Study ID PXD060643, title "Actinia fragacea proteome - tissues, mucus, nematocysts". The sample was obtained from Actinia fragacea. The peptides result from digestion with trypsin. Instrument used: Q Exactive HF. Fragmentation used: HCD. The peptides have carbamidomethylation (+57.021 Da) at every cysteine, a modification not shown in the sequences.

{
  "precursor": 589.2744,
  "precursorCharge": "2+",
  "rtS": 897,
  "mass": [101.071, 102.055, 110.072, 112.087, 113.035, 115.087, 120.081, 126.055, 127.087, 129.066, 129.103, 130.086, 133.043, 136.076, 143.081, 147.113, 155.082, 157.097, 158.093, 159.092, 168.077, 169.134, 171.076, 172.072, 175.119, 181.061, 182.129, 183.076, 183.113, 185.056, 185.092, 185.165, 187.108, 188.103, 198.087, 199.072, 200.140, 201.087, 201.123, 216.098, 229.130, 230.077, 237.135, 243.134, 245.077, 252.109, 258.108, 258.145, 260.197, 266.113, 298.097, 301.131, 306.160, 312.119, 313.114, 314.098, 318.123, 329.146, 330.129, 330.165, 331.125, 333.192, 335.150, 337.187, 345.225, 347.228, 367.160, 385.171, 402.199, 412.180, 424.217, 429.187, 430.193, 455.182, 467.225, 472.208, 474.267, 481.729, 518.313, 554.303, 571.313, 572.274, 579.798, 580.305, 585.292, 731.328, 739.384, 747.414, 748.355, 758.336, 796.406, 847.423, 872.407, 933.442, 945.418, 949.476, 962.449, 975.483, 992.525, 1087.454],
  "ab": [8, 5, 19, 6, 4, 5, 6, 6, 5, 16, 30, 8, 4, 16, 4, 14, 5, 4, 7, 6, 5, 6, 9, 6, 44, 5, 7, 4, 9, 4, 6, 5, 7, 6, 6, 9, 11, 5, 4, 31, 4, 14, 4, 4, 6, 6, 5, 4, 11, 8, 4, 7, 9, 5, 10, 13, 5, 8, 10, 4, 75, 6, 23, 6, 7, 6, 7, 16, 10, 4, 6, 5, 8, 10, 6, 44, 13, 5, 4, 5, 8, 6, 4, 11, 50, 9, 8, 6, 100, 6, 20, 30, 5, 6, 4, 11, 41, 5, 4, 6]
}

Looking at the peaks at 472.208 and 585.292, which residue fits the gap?
The residue mass of leucine or isoleucine (L/I) is 113.084, which matches the gap of 113.084.

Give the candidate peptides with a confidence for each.
- TNDVYLHCR: very strong

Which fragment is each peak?
- 748.355: y5
- 331.125: b3
- 585.292: y4
- 175.119: y1
- 472.208: y3
- 962.449: y7
- 216.098: b2
- 847.423: y6
- 335.150: y2
- 110.072: immonium H
- 136.076: immonium Y
- 230.077: int(ND)
- 314.098: b3-NH3
- 455.182: y3-NH3
- 313.114: b3-H2O
- 402.199: a4
- 731.328: y5-NH3
- 199.072: b2-NH3
- 430.193: b4
- 329.146: int(NDV)
- 158.093: y1-NH3
- 424.217: y6++
- 112.087: immonium R-NH3
- 188.103: a2
- 198.087: b2-H2O
- 318.123: y2-NH3
- 481.729: y7++
- 412.180: b4-H2O
- 298.097: int(HC)
- 133.043: immonium C(cam)
- 945.418: y7-NH3

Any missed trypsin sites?
None present.

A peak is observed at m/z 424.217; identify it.
Assignment for m/z 424.217: y6++, i.e. the last 6 residues (VYLHCR), charge 2+.

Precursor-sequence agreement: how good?
The expected m/z is 589.2746, making the error -0.3 ppm.

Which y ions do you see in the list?
y1, y2, y3, y4, y5, y6 and y7.